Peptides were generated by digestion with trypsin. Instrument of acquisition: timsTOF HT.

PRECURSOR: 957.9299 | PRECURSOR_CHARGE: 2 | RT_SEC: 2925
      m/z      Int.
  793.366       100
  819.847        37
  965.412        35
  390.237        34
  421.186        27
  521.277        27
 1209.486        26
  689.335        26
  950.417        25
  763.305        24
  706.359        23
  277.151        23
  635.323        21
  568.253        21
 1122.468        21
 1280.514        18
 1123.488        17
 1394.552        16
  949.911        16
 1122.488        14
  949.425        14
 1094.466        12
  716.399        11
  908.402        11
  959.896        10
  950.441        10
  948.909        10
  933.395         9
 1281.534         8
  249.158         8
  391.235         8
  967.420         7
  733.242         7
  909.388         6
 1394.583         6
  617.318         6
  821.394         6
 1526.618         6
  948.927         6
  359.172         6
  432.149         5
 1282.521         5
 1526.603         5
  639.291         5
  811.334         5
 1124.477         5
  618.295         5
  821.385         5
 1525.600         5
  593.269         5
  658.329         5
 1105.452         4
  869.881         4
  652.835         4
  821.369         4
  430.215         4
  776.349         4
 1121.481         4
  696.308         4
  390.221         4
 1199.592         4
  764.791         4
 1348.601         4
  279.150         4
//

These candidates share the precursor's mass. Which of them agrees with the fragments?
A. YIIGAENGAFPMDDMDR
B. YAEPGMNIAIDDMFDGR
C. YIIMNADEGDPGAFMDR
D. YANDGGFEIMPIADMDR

YIIMNADEGDPGAFMDR, listed as C. Count of matched b and y ions: 6 for A, 2 for B, 22 for C and 2 for D.

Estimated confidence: 99%
Ions assigned: a2 (249.158); b2 (277.151); int. IMN (359.172); b3 (390.237); y3 (421.186); b4 (521.277); y4 (568.253); b5-18 (617.318); b5-17 (618.295); b5 (635.323); y5 (639.291); b6-17 (689.335); y6 (696.308); b6 (706.359); y14^2 (763.305); y7-17 (776.349); y7 (793.366); y15-17^2 (811.334); y15^2 (819.847); b7 (821.385); y8 (908.402); b8-17 (933.395); prec-18^2 (948.909); b8 (950.417); y9 (965.412); y10 (1094.466); b10-17 (1105.452); b10 (1122.468); y11 (1209.486); y12 (1280.514); y13 (1394.552); y14 (1525.600); y14 13C (1526.603)